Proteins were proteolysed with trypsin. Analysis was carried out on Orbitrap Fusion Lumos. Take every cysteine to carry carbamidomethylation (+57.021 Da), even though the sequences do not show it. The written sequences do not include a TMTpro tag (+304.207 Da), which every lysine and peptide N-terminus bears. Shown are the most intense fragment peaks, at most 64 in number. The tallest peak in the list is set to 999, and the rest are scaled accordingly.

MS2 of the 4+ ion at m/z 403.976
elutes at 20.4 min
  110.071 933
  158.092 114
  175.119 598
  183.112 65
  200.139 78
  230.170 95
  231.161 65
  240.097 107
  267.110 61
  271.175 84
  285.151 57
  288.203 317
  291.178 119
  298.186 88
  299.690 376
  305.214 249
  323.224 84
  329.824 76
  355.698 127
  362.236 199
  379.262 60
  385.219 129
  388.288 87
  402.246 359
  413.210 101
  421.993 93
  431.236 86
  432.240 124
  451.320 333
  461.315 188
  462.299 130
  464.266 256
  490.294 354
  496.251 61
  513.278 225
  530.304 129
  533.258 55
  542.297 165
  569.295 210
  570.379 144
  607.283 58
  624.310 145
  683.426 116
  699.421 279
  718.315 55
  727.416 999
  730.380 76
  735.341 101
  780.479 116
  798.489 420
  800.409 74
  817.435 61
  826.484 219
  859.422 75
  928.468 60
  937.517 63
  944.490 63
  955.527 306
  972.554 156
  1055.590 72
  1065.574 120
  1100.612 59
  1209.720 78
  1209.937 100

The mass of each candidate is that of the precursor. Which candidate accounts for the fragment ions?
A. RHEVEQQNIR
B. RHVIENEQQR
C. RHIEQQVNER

Answer: A

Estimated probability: 99%
Annotated peaks: 175.119 (y1), 288.203 (y2), 402.246 (y3), 530.304 (y4), 461.315 (b1), 231.161 (b1^2), 299.690 (b2^2), 727.416 (b3), 826.484 (b4), 955.527 (b5), 542.297 (b6^2), 158.092 (y1-NH3), 271.175 (y2-NH3), 385.219 (y3-NH3), 513.278 (y4-NH3), 291.178 (b2-NH3^2), 355.698 (b3-NH3^2), 937.517 (b5-H2O), 1065.574 (b6-H2O), 570.379 (a2), 699.421 (a3), 798.489 (a4), 267.110 (internal-HE), 110.071 (imm H), 305.214 (whole tag)